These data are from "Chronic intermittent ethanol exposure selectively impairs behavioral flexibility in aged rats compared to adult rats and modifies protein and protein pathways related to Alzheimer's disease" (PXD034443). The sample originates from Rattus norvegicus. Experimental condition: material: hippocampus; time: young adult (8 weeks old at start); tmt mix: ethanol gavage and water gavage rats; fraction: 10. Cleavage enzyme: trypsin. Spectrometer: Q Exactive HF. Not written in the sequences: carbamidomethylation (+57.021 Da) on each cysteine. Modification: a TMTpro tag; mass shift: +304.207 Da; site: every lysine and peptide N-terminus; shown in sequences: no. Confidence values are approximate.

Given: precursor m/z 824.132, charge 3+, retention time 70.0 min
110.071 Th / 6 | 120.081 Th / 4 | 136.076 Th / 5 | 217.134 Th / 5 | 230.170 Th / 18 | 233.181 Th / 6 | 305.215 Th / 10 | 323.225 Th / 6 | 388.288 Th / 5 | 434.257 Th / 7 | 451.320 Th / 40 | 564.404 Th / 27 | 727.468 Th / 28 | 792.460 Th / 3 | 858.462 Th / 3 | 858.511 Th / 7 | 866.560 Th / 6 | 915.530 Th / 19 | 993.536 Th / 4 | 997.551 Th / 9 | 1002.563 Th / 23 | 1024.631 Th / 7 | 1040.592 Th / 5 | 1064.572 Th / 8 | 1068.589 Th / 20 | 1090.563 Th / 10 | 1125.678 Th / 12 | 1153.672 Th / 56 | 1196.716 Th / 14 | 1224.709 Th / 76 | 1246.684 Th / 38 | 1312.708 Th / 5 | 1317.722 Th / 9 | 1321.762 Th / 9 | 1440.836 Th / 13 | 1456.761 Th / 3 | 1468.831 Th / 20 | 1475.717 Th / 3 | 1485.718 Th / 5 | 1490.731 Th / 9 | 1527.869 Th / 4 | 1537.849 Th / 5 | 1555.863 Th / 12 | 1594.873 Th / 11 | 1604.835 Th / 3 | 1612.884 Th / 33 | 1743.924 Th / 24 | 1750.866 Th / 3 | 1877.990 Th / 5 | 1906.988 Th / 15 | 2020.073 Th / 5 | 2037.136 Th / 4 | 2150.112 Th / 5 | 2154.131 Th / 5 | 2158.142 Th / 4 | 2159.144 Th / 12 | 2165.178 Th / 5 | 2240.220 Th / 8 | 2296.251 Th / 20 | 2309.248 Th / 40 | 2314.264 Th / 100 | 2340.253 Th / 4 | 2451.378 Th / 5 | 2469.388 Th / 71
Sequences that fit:
1. EKGTEAPFSGMYLK	0.99
Molecular formula: C94[13C]21H183N19[15N]6O31S | Intensity explained: 57% | Backbone bonds with an ion: 12 of 13 | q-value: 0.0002 | Source protein: Methionine-R-sulfoxide reductase B2, mitochondrial (Msrb2, Q4FZX5) | Position in protein: 60-73 | Protein's organism: Rattus norvegicus | Stretches of unproven order: G3-T4
Marked peaks:
110.071 Th / 6 unassigned | 120.081 Th / 4 immonium F | 136.076 Th / 5 immonium Y | 217.134 Th / 5 unassigned | 230.170 Th / 18 unassigned | 233.181 Th / 6 unassigned | 305.215 Th / 10 tag ion | 323.225 Th / 6 unassigned | 388.288 Th / 5 unassigned | 434.257 Th / 7 b1 | 451.320 Th / 40 y1 | 564.404 Th / 27 y2 | 727.468 Th / 28 y3 | 792.460 Th / 3 unassigned | 858.462 Th / 3 unassigned | 858.511 Th / 7 y4 | 866.560 Th / 6 b2 | 915.530 Th / 19 y5 | 993.536 Th / 4 unassigned | 997.551 Th / 9 unassigned | 1002.563 Th / 23 y6 | 1024.631 Th / 7 b4 | 1040.592 Th / 5 unassigned | 1064.572 Th / 8 unassigned | 1068.589 Th / 20 unassigned | 1090.563 Th / 10 unassigned | 1125.678 Th / 12 a5 | 1153.672 Th / 56 b5 | 1196.716 Th / 14 a6 | 1224.709 Th / 76 b6 | 1246.684 Th / 38 y8 | 1312.708 Th / 5 unassigned | 1317.722 Th / 9 y9 | 1321.762 Th / 9 b7 | 1440.836 Th / 13 a8 | 1456.761 Th / 3 unassigned | 1468.831 Th / 20 b8 | 1475.717 Th / 3 unassigned | 1485.718 Th / 5 unassigned | 1490.731 Th / 9 unassigned | 1527.869 Th / 4 a9 | 1537.849 Th / 5 b9-H2O | 1555.863 Th / 12 b9 | 1594.873 Th / 11 b10-H2O | 1604.835 Th / 3 y12 | 1612.884 Th / 33 b10 | 1743.924 Th / 24 b11 | 1750.866 Th / 3 unassigned | 1877.990 Th / 5 unassigned | 1906.988 Th / 15 b12 | 2020.073 Th / 5 b13 | 2037.136 Th / 4 y13 | 2150.112 Th / 5 unassigned | 2154.131 Th / 5 unassigned | 2158.142 Th / 4 unassigned | 2159.144 Th / 12 unassigned | 2165.178 Th / 5 unassigned | 2240.220 Th / 8 unassigned | 2296.251 Th / 20 unassigned | 2309.248 Th / 40 unassigned | 2314.264 Th / 100 unassigned | 2340.253 Th / 4 unassigned | 2451.378 Th / 5 unassigned | 2469.388 Th / 71 unassigned